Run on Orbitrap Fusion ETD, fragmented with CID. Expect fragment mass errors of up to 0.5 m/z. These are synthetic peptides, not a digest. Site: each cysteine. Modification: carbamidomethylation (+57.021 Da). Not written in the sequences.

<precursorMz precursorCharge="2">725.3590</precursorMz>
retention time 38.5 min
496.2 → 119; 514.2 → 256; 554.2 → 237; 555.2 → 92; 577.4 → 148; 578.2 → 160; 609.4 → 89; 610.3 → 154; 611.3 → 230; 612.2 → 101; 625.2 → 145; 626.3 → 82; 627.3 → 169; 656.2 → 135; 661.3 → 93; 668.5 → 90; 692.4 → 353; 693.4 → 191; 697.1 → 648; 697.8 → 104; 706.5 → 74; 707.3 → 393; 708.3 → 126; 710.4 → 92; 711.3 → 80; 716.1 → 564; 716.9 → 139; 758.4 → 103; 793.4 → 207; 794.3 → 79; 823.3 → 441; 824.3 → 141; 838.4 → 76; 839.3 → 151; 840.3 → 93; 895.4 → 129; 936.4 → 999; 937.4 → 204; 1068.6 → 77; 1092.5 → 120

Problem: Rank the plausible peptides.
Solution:
1. LDEGVLMDDTTLK: 99%

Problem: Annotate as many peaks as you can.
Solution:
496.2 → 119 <b5-H2O>; 514.2 → 256 <b5>; 554.2 → 237 <unassigned>; 555.2 → 92 <unassigned>; 577.4 → 148 <y5>; 578.2 → 160 <unassigned>; 609.4 → 89 <b6-H2O>; 610.3 → 154 <unassigned>; 611.3 → 230 <y11++>; 612.2 → 101 <unassigned>; 625.2 → 145 <unassigned>; 626.3 → 82 <unassigned>; 627.3 → 169 <b6>; 656.2 → 135 <unassigned>; 661.3 → 93 <unassigned>; 668.5 → 90 <unassigned>; 692.4 → 353 <y6>; 693.4 → 191 <y6 isotope>; 697.1 → 648 <unassigned>; 697.8 → 104 <unassigned>; 706.5 → 74 <unassigned>; 707.3 → 393 <unassigned>; 708.3 → 126 <unassigned>; 710.4 → 92 <unassigned>; 711.3 → 80 <unassigned>; 716.1 → 564 <p-H2O++>; 716.9 → 139 <unassigned>; 758.4 → 103 <b7>; 793.4 → 207 <unassigned>; 794.3 → 79 <unassigned>; 823.3 → 441 <y7>; 824.3 → 141 <y7 isotope>; 838.4 → 76 <unassigned>; 839.3 → 151 <unassigned>; 840.3 → 93 <unassigned>; 895.4 → 129 <unassigned>; 936.4 → 999 <y8>; 937.4 → 204 <y8 isotope>; 1068.6 → 77 <unassigned>; 1092.5 → 120 <y10>